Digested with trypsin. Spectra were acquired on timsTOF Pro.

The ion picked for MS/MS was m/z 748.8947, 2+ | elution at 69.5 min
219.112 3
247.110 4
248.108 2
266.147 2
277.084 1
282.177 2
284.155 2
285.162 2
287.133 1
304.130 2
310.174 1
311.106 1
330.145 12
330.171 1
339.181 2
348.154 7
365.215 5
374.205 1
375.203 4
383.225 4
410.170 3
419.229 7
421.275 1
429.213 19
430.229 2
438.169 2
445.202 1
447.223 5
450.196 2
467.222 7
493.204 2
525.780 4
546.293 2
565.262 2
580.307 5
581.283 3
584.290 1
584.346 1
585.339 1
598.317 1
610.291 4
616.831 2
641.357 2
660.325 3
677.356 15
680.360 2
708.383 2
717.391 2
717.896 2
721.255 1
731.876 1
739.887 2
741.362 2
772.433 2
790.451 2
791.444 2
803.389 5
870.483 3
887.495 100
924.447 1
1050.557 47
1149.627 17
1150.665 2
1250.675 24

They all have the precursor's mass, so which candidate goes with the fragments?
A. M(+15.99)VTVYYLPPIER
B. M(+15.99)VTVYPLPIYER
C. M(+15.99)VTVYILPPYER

B
How many b and y ions does each candidate match? 9 for A, 13 for B and 10 for C.

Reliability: 0.99
Explained peaks:
- 467.222: y3 +YER
- 580.307: y4 +I
- 677.356: y5 +P
- 790.451: y6 +L
- 887.495: y7 +P
- 1050.557: y8 +Y
- 525.780: y8^2
- 1149.627: y9 +V
- 1250.675: y10 +T
- 247.110: b2 +M(+15.99)V
- 348.154: b3 +T
- 447.223: b4 +V
- 610.291: b5 +Y
- 287.133: y2-NH3
- 450.196: y3-NH3
- 660.325: y5-NH3
- 772.433: y6-H2O
- 870.483: y7-NH3
- 616.831: y10-H2O^2
- 330.145: b3-H2O
- 383.225: b4-CH4SO
- 429.213: b4-H2O
- 546.293: b5-CH4SO
- 219.112: a2
- 419.229: a4
- 739.887: precursor-H2O^2
- 374.205: int(YPL)
- 584.346: int(PLPIY)